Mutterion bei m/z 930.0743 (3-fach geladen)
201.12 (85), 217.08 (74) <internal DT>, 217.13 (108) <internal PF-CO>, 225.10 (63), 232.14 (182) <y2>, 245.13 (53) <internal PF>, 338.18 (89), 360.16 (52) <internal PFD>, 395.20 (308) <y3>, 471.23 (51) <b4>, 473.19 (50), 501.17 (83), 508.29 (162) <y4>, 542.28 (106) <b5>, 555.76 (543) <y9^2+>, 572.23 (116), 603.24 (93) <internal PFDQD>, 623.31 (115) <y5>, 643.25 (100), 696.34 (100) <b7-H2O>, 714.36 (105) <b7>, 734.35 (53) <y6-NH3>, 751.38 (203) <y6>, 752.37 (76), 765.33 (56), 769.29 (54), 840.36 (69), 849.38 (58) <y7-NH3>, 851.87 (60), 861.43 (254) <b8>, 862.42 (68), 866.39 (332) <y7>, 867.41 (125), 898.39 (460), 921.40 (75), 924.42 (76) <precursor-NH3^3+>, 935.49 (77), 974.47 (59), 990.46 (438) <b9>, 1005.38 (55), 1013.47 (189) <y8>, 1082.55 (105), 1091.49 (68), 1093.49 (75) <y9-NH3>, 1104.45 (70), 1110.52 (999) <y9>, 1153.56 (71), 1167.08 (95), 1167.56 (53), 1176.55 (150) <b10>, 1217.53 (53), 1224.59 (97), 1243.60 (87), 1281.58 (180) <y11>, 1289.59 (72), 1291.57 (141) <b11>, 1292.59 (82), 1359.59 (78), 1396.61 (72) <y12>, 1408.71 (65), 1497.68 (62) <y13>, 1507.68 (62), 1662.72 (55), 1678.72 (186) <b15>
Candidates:
#1 SVFHATAFEWDTDGNPFDQDIYGR (confidence 0.99)
Modified residues: none; Theoretical neutral mass: 2787.2201 Da; Intensity explained: 65%; Neutral mass: 2787.201 Da; Peptide ends: one end was not made by the enzyme; Stretches of unproven order: S1-H4, T6-A7, G14-N15, G23-R24

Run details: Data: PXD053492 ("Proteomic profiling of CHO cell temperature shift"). Sample organism: Cricetulus griseus. Sample conditions: strain: CHO-K1 (monoclonal antibody producing); material: cells; medium: SFM-II; treatment: 37 °C (no shift). Proteins were subjected to digestion with trypsin. Instrument = Orbitrap Eclipse; fragmentation = HCD.